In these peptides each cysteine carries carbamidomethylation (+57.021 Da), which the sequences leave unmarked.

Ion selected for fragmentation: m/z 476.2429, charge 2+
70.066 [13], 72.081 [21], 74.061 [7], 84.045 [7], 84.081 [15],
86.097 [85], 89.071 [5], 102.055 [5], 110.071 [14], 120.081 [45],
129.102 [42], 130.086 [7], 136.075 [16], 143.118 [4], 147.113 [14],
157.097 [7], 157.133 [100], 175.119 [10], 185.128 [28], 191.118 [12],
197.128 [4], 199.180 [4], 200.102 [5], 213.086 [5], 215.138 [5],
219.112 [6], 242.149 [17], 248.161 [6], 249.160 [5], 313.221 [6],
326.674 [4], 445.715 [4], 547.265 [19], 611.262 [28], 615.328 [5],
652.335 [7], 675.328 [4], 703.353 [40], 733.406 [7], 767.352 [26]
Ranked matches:
#1 AIGVGM[Oxidation]MTR	0.50
#2 AIGVGMM[Oxidation]TR	0.45
The site of the modification is ambiguous.
Source protein: Fatty acid-binding protein, muscle (100120312, A0A7M7G8K8)
Location: 23-31
Measured neutral mass: 950.471 Da
Peaks accounted for (first sequence):
70.066 [13] (?), 72.081 [21] (immonium V), 74.061 [7] (immonium T), 84.045 [7] (?), 84.081 [15] (?),
86.097 [85] (immonium L/I), 89.071 [5] (?), 102.055 [5] (?), 110.071 [14] (?), 120.081 [45] (?),
129.102 [42] (internal GV-CO), 130.086 [7] (?), 136.075 [16] (?), 143.118 [4] (?), 147.113 [14] (?),
157.097 [7] (internal GV), 157.133 [100] (a2), 175.119 [10] (y1), 185.128 [28] (b2), 191.118 [12] (?),
197.128 [4] (?), 199.180 [4] (?), 200.102 [5] (?), 213.086 [5] (?), 215.138 [5] (?),
219.112 [6] (?), 242.149 [17] (b3), 248.161 [6] (?), 249.160 [5] (?), 313.221 [6] (?),
326.674 [4] (?), 445.715 [4] (?), 547.265 [19] (y5-CH4SO), 611.262 [28] (y5), 615.328 [5] (?),
652.335 [7] (?), 675.328 [4] (?), 703.353 [40] (y7-CH4SO), 733.406 [7] (?), 767.352 [26] (y7)

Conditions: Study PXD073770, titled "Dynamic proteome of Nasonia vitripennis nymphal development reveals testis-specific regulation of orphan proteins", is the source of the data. Species sampled: Nasonia vitripennis. The proteins had been digested by trypsin. Tandem mass spectra were obtained on Q Exactive HF.